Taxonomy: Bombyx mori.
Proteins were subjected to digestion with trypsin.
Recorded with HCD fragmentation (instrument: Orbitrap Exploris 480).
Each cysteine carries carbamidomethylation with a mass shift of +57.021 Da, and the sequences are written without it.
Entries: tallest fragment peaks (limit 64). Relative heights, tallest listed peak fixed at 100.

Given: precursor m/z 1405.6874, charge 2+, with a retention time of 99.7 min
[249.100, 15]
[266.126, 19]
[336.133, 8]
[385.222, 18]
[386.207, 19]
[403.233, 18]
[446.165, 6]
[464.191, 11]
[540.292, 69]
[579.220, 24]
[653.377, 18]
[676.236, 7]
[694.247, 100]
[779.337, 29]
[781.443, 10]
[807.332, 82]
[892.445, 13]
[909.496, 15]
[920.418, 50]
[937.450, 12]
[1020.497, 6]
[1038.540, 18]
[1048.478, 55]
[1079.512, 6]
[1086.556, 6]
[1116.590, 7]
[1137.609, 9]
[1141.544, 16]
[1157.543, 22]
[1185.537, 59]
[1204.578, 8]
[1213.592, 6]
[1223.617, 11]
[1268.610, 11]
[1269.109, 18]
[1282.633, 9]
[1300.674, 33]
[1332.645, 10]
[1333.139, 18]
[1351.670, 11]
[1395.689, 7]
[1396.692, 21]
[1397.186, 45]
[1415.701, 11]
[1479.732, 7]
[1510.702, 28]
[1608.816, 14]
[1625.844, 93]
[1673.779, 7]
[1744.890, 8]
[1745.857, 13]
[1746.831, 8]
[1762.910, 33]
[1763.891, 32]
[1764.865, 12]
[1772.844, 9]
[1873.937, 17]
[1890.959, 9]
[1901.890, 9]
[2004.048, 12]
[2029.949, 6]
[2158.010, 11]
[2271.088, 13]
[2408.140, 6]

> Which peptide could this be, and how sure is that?
1) (pyro)-QHSQDDIIQHPLDYVEQQIHQQK, firm, 99%

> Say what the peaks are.
249.10 [b2]; 266.13 [QH internal]; 336.13 [b3]; 385.22 [y3-H2O]; 386.21 [y3-NH3]; 403.23 [y3]; 464.19 [b4]; 540.29 [y4]; 579.22 [b5]; 653.38 [y5]; 676.24 [b6-H2O]; 694.25 [b6]; 779.34 [a7]; 781.44 [y6]; 807.33 [b7]; 909.50 [y7]; 920.42 [b8]; 1038.54 [y8]; 1048.48 [b9]; 1079.51 [b18++]; 1116.59 [y18++]; 1137.61 [y9]; 1157.54 [a10]; 1185.54 [b10]; 1204.58 [b20++]; 1268.61 [b21++]; 1269.11 [b21++ isotope]; 1300.67 [y10]; 1332.65 [b22++]; 1333.14 [b22++ isotope]; 1395.69 [b12]; 1396.69 [p-H2O++]; 1397.19 [p-NH3++]; 1415.70 [y11]; 1510.70 [b13]; 1608.82 [y13-NH3]; 1625.84 [y13]; 1673.78 [b14]; 1744.89 [y14-H2O]; 1745.86 [y14-NH3]; 1762.91 [y14]; 1772.84 [b15]; 1873.94 [y15-NH3]; 1890.96 [y15]; 1901.89 [b16]; 2004.05 [y16]; 2029.95 [b17]; 2158.01 [b18]; 2271.09 [b19]; 2408.14 [b20]

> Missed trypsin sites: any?
Missed cleavages: none.

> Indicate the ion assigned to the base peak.
The ion b6 gives the peak at m/z 694.247; it corresponds to the first 6 residues (QHSQDD), charge 1+.